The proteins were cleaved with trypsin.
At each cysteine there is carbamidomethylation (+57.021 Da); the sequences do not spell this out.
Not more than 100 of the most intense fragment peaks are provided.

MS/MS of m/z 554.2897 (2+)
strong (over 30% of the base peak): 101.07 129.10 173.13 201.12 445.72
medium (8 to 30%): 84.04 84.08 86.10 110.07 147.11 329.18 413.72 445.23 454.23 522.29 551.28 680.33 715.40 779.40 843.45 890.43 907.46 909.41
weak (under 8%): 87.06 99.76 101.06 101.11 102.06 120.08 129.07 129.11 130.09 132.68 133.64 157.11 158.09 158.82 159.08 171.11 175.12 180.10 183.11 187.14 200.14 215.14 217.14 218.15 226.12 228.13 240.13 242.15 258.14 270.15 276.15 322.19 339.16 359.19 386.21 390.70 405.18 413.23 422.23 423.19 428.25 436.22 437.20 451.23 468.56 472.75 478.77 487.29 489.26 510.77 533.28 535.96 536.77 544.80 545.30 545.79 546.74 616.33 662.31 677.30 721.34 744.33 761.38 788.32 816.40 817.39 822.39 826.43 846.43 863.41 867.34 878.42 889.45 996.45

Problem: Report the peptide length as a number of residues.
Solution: 9 residues.

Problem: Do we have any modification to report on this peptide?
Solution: The answer is yes: oxidation on M7.

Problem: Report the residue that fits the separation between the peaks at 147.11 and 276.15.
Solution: That is a gap of 129.04, so it matches glutamate (E) (residue mass 129.04).

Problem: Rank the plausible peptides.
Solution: SLQVEKM[Oxidation]EK (firm)

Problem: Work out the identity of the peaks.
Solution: 147.11: y1 | 276.15: y2 | 423.19: y3 | 551.28: y4 | 680.33: y5 | 779.40: y6 | 907.46: y7 | 454.23: y7(2+) | 510.77: y8(2+) | 201.12: b2 | 329.18: b3 | 428.25: b4 | 129.10: y1-H2O | 130.09: y1-NH3 | 258.14: y2-H2O | 359.19: y3-CH4SO | 405.18: y3-H2O | 533.28: y4-H2O | 616.33: y5-CH4SO | 662.31: y5-H2O | 715.40: y6-CH4SO | 761.38: y6-H2O | 843.45: y7-CH4SO | 889.45: y7-H2O | 890.43: y7-NH3 | 422.23: y7-CH4SO(2+) | 445.23: y7-H2O(2+) | 445.72: y7-NH3(2+) | 478.77: y8-CH4SO(2+) | 183.11: b2-H2O | 173.13: a2 | 522.29: precursor-CH4SO(2+) | 200.14: internal QV-CO | 228.13: internal QV | 242.15: internal LQ | 84.04: imm(E-H2O) | 84.08: imm(K-NH3) | 86.10: imm(L/I) | 101.07: imm(Q) | 101.11: imm(K) | 102.06: imm(E)

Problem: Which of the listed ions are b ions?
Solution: b2, b3 and b4.

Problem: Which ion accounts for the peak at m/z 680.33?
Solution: The peak at m/z 680.33 is y5: the last 5 residues (EKMEK), charge 1+.

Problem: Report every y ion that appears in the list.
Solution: y1, y2, y3, y4, y5, y6, y7 and y8.

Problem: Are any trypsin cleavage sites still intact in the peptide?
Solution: 1 missed: after K6.